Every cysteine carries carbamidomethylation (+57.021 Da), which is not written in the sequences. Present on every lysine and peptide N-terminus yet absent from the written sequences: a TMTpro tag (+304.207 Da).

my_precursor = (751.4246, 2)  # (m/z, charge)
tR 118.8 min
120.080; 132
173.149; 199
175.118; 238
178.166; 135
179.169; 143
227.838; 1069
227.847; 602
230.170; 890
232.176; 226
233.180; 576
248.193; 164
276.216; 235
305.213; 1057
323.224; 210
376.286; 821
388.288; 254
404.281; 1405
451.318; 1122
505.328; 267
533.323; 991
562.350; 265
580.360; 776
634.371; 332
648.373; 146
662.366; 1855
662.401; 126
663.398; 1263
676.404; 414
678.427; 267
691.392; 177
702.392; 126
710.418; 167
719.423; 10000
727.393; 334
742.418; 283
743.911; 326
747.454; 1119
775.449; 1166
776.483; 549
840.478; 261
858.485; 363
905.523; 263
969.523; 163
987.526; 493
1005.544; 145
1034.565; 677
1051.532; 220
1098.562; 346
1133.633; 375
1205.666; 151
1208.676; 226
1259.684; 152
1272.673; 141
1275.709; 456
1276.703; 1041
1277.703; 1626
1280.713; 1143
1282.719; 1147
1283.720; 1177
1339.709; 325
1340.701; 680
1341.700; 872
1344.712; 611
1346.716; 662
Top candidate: VEEIM(+15.99)EK
How sure: almost certain
Modified residues: oxidation on M5
Monoisotopic mass: 1500.8355 Da
Share of listed intensity explained: 60%
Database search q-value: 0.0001
Measured neutral mass: 1500.835 Da
Stretches of unproven order: none
What each peak is: 451.32 -> y1, 580.36 -> y2, 727.39 -> y3, 840.48 -> y4, 969.52 -> y5, 1098.56 -> y6, 404.28 -> b1, 533.32 -> b2, 662.37 -> b3, 775.45 -> b4, 1051.53 -> b6, 562.35 -> y2-18, 663.40 -> y3-64, 776.48 -> y4-64, 905.52 -> y5-64, 1034.57 -> y6-64, 858.49 -> b5-64, 987.53 -> b6-64, 376.29 -> a1, 505.33 -> a2, 634.37 -> a3, 747.45 -> a4, 719.42 -> p-64^2+, 742.42 -> p-18^2+, 305.21 -> cleaved tag

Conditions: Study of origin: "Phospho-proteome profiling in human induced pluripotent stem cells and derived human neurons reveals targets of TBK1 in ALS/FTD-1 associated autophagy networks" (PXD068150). The biological source of the sample is Homo sapiens. Sample details: method: TMTpro 18-plex, Orbitrap HCD MS2. The peptides result from digestion with trypsin. Fragment ions were generated by HCD.